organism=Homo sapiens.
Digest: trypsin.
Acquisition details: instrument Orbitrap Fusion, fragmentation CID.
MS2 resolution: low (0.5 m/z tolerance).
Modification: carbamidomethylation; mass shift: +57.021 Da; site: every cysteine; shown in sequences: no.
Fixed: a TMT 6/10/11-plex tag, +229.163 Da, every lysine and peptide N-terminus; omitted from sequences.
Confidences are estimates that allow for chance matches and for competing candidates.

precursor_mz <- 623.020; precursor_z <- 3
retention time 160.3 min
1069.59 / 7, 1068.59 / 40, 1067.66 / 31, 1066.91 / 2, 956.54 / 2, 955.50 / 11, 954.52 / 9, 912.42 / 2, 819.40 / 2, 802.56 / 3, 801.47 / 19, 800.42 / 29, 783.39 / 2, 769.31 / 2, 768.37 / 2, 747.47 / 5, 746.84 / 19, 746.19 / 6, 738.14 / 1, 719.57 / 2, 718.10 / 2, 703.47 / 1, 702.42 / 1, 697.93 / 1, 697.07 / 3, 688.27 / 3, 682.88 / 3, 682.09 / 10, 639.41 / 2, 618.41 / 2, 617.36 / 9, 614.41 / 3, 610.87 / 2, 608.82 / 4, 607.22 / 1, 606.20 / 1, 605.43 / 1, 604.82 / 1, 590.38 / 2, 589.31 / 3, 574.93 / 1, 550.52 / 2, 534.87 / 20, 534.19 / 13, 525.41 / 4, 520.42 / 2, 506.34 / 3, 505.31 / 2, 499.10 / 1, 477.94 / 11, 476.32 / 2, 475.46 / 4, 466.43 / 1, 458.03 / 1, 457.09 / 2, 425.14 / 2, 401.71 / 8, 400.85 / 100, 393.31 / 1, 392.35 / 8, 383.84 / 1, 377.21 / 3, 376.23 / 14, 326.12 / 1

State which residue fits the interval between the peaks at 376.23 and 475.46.
Measured gap 99.23 versus residue mass 99.07: a match to valine (V).

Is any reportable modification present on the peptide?
No, none.

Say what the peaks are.
y1 376.23, y2 475.46, y3 589.31, y5 800.42, y5(2+) 400.85, b5 954.52, b5(2+) 477.94, b6 1067.66, b6(2+) 534.19, b9(2+) 697.07, b10(2+) 746.84, b6-18(2+) 525.41, p-18(3+) 617.36, y1 isotope 377.21, y2 isotope 476.32

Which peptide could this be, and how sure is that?
YFVEWIPNNVK (confidence 0.99)

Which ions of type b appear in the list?
b5, b6, b9 and b10.

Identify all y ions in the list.
y1, y2, y3 and y5.